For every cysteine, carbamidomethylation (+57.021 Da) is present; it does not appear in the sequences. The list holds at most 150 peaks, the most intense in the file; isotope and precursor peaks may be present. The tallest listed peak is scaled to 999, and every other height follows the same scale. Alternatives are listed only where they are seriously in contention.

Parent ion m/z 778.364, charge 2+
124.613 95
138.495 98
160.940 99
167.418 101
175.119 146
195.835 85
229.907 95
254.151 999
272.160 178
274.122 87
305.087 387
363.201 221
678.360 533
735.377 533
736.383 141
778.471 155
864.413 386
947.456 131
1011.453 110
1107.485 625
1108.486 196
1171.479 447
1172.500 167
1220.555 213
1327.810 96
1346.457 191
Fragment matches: 175.119 y1+, 254.151 b3-H2O+, 272.160 b3+, 274.122 IC internal, 363.201 y3+, 678.360 y6+, 735.377 y7+, 736.383 y7+ 13C, 864.413 y8+, 947.456 y9-CH4SO+, 1011.453 y9+, 1107.485 y10-CH4SO+, 1108.486 y10-CH4SO+ 13C, 1171.479 y10+
Leading candidate: GTIICM[Oxidation]EGPAFSTR
Confidence: 99%
Elemental formula: C65H106N18O22S2 | Calculated monoisotopic mass: 1554.7170 Da | Bonds covered: 8 of 13 | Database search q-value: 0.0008 | Protein match: S-methyl-5'-thioadenosine phosphorylase (SMACR_06132, A0A8S8ZEG2) | Residues: 168-181 | Precursor neutral mass: 1554.713 Da | Residues whose order the peaks leave open: G1-I3, P9-F11, S12-T13

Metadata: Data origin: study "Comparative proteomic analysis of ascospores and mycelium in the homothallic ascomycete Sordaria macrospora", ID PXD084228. Sample origin: Sordaria macrospora. Conditions of this sample: genotype: wild type; medium: SWG medium. Enzyme: trypsin. MS2 spectra: HCD, acquired on Q Exactive HF.